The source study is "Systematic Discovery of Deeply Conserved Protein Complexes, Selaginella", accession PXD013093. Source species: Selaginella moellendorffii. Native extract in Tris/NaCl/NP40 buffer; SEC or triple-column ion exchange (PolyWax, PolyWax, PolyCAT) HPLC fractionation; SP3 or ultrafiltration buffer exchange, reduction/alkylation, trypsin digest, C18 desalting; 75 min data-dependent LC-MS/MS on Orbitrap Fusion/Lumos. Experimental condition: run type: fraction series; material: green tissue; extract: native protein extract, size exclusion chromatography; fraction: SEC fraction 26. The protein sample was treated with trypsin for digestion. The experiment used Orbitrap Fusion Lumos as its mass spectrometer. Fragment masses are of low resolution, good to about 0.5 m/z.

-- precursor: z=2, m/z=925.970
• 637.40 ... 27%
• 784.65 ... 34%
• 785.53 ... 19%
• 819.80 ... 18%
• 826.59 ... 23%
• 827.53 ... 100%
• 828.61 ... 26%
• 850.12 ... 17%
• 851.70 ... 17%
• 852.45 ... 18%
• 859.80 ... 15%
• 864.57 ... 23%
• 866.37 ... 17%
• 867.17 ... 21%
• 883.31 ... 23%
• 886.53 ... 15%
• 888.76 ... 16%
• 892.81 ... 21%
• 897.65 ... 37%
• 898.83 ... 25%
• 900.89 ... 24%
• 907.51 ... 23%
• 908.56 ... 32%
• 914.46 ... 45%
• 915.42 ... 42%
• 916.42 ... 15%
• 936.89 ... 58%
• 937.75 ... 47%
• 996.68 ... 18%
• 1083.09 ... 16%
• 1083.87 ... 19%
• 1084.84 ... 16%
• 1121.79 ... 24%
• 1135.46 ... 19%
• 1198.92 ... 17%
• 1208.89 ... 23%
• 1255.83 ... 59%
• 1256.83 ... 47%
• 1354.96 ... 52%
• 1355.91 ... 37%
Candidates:
#1 IVANVVGDSVLFDEW[+31.9898]R, probability 85%
Calculated monoisotopic mass: 1849.9210 Da
Explained intensity: 34%
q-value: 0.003
Residues whose order the peaks leave open: I1-V5, D13-R16
Peaks accounted for: y(4) = 637.40; y(5) = 784.65; y(5)+i = 785.53; y(6) = 897.65; y(6)+i = 898.83; y(7) = 996.68; y(8) = 1083.87; y(9) = 1198.92; y(10) = 1255.83; y(10)+i = 1256.83; y(11) = 1354.96; y(11)+i = 1355.91